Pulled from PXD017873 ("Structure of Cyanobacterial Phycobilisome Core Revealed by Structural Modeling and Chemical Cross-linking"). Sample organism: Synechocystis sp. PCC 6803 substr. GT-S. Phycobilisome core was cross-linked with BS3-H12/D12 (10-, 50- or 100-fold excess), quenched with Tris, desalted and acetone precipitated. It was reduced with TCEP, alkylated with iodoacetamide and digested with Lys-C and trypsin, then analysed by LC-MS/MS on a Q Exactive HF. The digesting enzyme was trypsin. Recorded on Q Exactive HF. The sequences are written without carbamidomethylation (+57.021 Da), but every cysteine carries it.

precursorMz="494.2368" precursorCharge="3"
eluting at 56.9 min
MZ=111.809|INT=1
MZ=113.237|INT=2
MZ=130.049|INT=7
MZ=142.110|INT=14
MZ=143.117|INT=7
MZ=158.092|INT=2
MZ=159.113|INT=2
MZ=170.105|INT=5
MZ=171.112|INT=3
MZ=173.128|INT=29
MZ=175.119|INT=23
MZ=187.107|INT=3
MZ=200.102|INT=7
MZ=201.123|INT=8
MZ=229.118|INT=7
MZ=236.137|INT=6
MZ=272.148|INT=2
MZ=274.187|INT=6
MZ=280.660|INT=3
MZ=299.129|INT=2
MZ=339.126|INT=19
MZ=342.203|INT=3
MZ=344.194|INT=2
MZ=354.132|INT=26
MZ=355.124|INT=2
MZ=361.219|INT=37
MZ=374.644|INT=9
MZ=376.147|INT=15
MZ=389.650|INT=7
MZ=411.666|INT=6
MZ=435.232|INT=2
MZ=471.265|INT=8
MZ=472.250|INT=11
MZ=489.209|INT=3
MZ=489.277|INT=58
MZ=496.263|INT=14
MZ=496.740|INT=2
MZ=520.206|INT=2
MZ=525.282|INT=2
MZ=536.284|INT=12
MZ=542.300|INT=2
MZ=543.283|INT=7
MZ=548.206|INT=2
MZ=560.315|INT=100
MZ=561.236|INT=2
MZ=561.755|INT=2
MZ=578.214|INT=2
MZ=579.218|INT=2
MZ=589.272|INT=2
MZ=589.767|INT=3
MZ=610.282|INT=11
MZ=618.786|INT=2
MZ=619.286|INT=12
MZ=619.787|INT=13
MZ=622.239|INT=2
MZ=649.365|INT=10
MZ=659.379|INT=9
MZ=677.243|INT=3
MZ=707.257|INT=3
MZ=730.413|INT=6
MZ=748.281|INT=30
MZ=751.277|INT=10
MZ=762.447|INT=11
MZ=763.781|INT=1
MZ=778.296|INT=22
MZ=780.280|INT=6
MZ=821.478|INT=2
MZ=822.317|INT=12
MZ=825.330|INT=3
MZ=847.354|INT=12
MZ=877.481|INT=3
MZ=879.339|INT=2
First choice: SLGTPIEAVAQSVR plus an iron(III) ion in place of three protons (+52.911 Da), site not determined
Probability correct: 90%
Neutral mass: 1479.689 Da
Identified fragments: y1 (175.119) | y2 (274.187) | y3 (361.219) | y4 (489.277) | y5 (560.315) | y5(2+) (280.660) | y6 (659.379) | y7 (730.413) | y10(2+) (561.755) | b2 (201.123) | b7 (751.277) | b8 (822.317) | y1-17 (158.092) | y3-17 (344.194) | y4-18 (471.265) | y4-17 (472.250) | y4-18(2+) (236.137) | y5-18 (542.300) | y5-17 (543.283) | y5-17(2+) (272.148) | a2 (173.128) | int. LG-28 (143.117) | int. SV-28 (159.113) | int. LG (171.112) | int. SV (187.107) | int. AQ (200.102)